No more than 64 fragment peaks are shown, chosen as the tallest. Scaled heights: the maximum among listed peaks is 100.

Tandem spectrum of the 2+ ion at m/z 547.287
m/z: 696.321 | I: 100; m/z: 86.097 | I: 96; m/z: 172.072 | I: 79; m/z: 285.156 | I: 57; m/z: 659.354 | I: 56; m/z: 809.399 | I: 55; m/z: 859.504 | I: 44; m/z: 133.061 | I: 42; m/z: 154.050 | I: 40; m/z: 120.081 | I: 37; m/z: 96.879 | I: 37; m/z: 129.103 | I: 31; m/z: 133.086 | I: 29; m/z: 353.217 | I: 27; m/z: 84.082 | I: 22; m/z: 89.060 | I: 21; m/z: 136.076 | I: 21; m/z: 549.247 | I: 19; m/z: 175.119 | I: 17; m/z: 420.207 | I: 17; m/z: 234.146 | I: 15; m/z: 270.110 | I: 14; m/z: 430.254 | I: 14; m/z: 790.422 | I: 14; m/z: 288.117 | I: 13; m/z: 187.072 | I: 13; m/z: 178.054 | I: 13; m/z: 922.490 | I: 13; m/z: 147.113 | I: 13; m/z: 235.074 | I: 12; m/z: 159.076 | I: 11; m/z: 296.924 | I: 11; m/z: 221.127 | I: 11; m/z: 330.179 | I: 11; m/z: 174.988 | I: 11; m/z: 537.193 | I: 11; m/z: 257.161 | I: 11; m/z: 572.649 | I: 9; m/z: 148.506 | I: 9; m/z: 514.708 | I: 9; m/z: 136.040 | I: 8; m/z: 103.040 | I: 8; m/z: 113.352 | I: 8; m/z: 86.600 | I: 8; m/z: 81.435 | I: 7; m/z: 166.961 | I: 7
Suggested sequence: GNLLFEGESK
Match confidence: 0.90
Modified residues: none
Elemental formula: C48H76N12O17
Explained intensity: 52%
Bond coverage: 7 of 9
From protein: Pre-rRNA-processing protein IPI3 (IPI3, P53877)
Residues: 408-417
Observed mass: 1092.559 Da
Order not fixed by the main ion series: G1-N2, G7-E8
Peak annotations:
y1 147.113
y2 234.146
y4 420.207
y5 549.247
y6 696.321
y7 809.399
y8 922.490
b2 172.072
b3 285.156
y1-H2O 129.103
a3 257.161
internal EG-CO 159.076
internal EG 187.072
imm(K-NH3) 84.082
imm(L/I) 86.097
imm(F) 120.081

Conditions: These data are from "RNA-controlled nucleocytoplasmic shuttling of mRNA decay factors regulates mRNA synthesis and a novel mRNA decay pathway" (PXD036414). The sample analysed here came from Saccharomyces cerevisiae. The study asks how nucleocytoplasmic shuttling of the yeast mRNA decay factor Xrn1, imported by the karyopherin Kap120 through two nuclear localization sequences, controls mRNA synthesis and decay. Proteomics runs profile the interactome of FLAG-tagged Xrn1 purified from yeast. Experimental condition: treatment: anti-FLAG pull-down (bait Xrn1-FLAG); extract: SDS-PAGE in-gel tryptic digest. The enzyme used for digestion was trypsin. Precursors were fragmented using HCD; instrument: Q Exactive.